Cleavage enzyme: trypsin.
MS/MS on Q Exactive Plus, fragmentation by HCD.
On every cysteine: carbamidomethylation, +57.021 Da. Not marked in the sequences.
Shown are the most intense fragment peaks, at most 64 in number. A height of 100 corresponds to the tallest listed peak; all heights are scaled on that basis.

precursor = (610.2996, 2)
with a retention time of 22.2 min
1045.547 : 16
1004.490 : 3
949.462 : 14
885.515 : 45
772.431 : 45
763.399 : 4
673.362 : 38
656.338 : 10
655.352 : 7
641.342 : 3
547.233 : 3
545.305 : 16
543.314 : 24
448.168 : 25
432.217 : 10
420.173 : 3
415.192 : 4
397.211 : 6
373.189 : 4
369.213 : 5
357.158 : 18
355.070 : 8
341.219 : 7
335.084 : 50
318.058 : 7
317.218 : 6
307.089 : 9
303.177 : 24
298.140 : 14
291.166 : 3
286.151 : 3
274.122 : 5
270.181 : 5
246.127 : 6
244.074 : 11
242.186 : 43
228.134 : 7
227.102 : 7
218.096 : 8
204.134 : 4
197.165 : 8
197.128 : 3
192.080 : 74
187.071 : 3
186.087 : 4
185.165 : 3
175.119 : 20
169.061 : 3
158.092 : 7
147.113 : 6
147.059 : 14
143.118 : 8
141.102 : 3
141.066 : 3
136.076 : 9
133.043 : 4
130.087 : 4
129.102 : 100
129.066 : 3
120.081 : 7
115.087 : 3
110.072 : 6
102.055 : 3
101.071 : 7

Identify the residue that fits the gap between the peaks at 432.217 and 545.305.
The distance between the peaks is 113.088, which fits the residue mass of leucine or isoleucine (L/I), 113.084.

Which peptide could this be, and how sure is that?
{"[Carbamyl]-MCLVQIEGAR": "85%"}

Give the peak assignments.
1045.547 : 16 [y9]
1004.490 : 3 [?]
949.462 : 14 [?]
885.515 : 45 [y8]
772.431 : 45 [y7]
763.399 : 4 [?]
673.362 : 38 [y6]
656.338 : 10 [y6-NH3]
655.352 : 7 [y6-H2O]
641.342 : 3 [?]
547.233 : 3 [b4]
545.305 : 16 [y5]
543.314 : 24 [?]
448.168 : 25 [b3]
432.217 : 10 [y4]
420.173 : 3 [a3]
415.192 : 4 [y4-NH3]
397.211 : 6 [?]
373.189 : 4 [int CLV]
369.213 : 5 [?]
357.158 : 18 [?]
355.070 : 8 [?]
341.219 : 7 [int LVQ]
335.084 : 50 [b2]
318.058 : 7 [?]
317.218 : 6 [?]
307.089 : 9 [a2]
303.177 : 24 [y3]
298.140 : 14 [?]
291.166 : 3 [?]
286.151 : 3 [y3-NH3]
274.122 : 5 [int CL]
270.181 : 5 [?]
246.127 : 6 [int CL-CO]
244.074 : 11 [?]
242.186 : 43 [?]
228.134 : 7 [int VQ]
227.102 : 7 [?]
218.096 : 8 [?]
204.134 : 4 [?]
197.165 : 8 [?]
197.128 : 3 [?]
192.080 : 74 [?]
187.071 : 3 [int EG]
186.087 : 4 [?]
185.165 : 3 [?]
175.119 : 20 [y1]
169.061 : 3 [int EG-H2O]
158.092 : 7 [y1-NH3]
147.113 : 6 [?]
147.059 : 14 [a1]
143.118 : 8 [?]
141.102 : 3 [?]
141.066 : 3 [?]
136.076 : 9 [?]
133.043 : 4 [imm C(cam)]
130.087 : 4 [?]
129.102 : 100 [?]
129.066 : 3 [int GA]
120.081 : 7 [?]
115.087 : 3 [?]
110.072 : 6 [?]
102.055 : 3 [imm E]
101.071 : 7 [imm Q]

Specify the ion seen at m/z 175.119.
The annotation at m/z 175.119 is y1, which stands for the last residue (R), charge 1+.